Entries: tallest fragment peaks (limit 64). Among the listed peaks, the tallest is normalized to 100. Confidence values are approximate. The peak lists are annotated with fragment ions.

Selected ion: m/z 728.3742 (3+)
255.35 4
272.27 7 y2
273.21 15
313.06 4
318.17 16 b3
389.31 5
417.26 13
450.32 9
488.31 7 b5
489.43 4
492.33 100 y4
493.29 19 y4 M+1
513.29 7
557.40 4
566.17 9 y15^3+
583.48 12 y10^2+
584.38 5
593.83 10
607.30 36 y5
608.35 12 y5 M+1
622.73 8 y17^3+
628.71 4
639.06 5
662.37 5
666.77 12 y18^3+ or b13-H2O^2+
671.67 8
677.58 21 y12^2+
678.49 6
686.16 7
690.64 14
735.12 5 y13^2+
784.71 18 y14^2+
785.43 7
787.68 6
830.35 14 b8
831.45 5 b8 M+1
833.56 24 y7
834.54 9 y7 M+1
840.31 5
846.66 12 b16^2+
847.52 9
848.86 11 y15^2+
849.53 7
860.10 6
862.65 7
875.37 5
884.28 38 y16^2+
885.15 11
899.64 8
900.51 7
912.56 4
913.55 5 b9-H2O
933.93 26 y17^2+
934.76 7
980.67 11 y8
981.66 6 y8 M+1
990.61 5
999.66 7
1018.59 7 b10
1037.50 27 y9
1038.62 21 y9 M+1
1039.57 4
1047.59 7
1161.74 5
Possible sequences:
  DAMVAKVDTSKGFLIDGYPR, probability 99%
Mods: none | Elemental formula: C97H155N25O30S | Calculated monoisotopic mass: 2182.1092 Da | Bonds covered: 13 of 19 | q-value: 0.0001 | Order taken from the database: D1-M3, T9-S10, G17-Y18, P19-R20

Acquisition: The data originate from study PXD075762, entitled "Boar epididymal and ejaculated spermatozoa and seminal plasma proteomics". The sample is from Sus scrofa domesticus. Digest: trypsin. Run on LTQ Orbitrap Velos, fragmented with CID. Expect fragment mass errors of up to 0.5 m/z.